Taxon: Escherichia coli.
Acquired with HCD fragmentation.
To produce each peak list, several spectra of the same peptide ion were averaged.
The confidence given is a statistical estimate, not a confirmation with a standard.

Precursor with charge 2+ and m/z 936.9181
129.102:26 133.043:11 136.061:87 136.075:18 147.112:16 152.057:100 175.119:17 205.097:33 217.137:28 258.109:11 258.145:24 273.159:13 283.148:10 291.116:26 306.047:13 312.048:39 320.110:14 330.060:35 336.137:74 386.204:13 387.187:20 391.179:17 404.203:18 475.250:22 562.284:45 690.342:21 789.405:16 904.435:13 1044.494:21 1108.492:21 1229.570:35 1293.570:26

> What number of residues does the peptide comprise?
17 amino acid residues.

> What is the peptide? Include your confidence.
FGMMLGQGM[Oxidation]DVQSAQEK (0.99)

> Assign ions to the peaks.
y1	147.112
y4	475.250
y5	562.284
y6	690.342
y7	789.405
y8	904.435
y10	1108.492
y12	1293.570
b2	205.097
b3	336.137
y1-H2O	129.102
y2-H2O	258.145
y3-H2O	386.204
y3-NH3	387.187
y10-CH4SO	1044.494
y12-CH4SO	1229.570
int QE	258.109
int GMM	320.110